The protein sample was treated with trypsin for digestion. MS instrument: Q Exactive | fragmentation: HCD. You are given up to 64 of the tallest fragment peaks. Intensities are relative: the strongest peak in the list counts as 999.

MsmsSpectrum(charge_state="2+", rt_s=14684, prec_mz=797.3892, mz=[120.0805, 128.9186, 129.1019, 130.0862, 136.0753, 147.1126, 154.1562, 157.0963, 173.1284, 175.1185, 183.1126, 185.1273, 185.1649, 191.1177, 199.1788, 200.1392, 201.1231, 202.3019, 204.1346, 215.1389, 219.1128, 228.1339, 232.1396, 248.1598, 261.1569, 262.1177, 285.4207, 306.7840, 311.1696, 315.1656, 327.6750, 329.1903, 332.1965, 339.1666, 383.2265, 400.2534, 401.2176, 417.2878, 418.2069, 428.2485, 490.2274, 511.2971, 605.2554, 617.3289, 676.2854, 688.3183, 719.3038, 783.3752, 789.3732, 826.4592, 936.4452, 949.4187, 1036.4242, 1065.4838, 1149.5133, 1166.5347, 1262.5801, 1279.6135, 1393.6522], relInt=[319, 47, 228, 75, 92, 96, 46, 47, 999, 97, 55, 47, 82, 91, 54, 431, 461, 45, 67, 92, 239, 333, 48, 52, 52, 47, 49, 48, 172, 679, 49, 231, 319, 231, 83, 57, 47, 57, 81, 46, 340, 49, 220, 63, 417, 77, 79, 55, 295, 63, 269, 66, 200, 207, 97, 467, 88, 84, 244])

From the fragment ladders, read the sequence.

A neutral mass of 1592.764 Da follows from the precursor at m/z 797.3892 with charge 2+.

y fragments, read from the C-terminus, starting with one water and one proton (19.018):
y1 147.1126: +128.0948 = K
y2 204.1346: +57.0220 = G
y? 490.2274: +286.0928 = a gap that this step does not resolve
y? 605.2554: +115.0280 = D
y? 676.2854: +71.0300 = A
y? 789.3732: +113.0878 = L/I
y? 936.4452: +147.0720 = F
y? 1065.4838: +129.0386 = E
y? 1166.5347: +101.0509 = T
y? 1279.6135: +113.0788 = L/I
y? 1393.6522: +114.0387 = N
From the final y ion to the full peptide (MH+): 200.12 = maybe L/I + S, or T + V; order not shown

b ladder, starting at 1.007 for a proton, read from the N-terminus:
b2 201.1231: +200.1158 = maybe L/I + S, or T + V; order not shown
b3 315.1656: +114.0425 = N
b4 428.2485: +113.0829 = L/I

Sequence with mass gaps: [200.1158 Da]NLTEFLAD[286.0928 Da]GK. Each L may be isoleucine.

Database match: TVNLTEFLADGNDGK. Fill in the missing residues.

TV accounts for the 200.1158 gap (calc. 200.116).
GND accounts for the 286.0928 gap (calc. 286.091).
Whole peptide: calculated 1592.768 Da, measured 1592.764.

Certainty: 99%
Peak annotations: a(2) = 173.1284, b(3) = 315.1656, y(11) = 1166.5347, b(2) = 201.1231, NL-CO internal = 200.1392, y(7) = 676.2854, y(5) = 490.2274, NL internal = 228.1339, imm(F) = 120.0805, FLA internal = 332.1965, y(8) = 789.3732, y(9) = 936.4452, y(13) = 1393.6522, y(1)-H2O = 129.1019, y(6) = 605.2554, y(10) = 1065.4838, y(11)-NH3 = 1149.5133, y(1) = 147.1126, LT internal = 215.1389, y(12)-NH3 = 1262.5801, y(12) = 1279.6135, y(13)-H2O(2+) = 688.3183, y(1)-NH3 = 130.0862, y(2) = 204.1346, a(4) = 400.2534, b(2)-H2O = 183.1126, LA internal = 185.1273, b(4) = 428.2485